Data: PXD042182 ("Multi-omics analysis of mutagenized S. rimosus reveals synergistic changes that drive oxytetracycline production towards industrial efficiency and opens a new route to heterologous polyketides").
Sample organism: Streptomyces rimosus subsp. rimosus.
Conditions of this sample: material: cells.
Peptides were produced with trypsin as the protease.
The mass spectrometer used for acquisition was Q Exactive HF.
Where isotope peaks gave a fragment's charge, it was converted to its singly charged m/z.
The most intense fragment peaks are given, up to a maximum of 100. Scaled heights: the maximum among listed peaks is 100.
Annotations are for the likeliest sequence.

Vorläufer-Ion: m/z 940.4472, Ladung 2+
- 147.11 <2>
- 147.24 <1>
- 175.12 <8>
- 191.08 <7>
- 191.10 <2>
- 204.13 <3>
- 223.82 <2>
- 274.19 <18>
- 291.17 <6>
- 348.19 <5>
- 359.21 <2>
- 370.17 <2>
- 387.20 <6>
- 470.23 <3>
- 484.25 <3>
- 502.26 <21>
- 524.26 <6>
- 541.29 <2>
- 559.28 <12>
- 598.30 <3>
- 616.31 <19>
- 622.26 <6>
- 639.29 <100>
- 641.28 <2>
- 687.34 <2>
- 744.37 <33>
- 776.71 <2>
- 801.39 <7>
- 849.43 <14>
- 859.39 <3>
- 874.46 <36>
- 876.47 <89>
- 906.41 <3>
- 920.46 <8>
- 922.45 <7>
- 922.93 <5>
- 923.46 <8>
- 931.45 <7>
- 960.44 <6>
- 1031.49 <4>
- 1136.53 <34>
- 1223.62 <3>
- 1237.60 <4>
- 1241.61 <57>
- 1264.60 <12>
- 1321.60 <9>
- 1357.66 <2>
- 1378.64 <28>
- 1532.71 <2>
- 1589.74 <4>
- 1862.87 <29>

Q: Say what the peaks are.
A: y1 (147.11), y2 (204.13), y3 (291.17), y4 (348.19), a3 (359.21), b3-NH3 (370.17), b3 (387.20), y6-H2O (484.25), y6 (502.26), b4 (524.26), y7 (559.28), y8-H2O (598.30), y8 (616.31), b5-NH3 (622.26), b5 (639.29), y9 (687.34), y10 (744.37), y11 (859.39), b8 (920.46), precursor-H2O²⁺ (931.45), y12 (960.44), b10 (1136.53), y15 (1241.61), b12 (1264.60), b13 (1321.60), b14 (1378.64), b16 (1532.71), b17 (1589.74)

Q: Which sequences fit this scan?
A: RTEHDPLATDGAGGPGGSGK
Estimated confidence: very strong, 99%

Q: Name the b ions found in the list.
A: b3, b4, b5, b8, b10, b12, b13, b14, b16 and b17.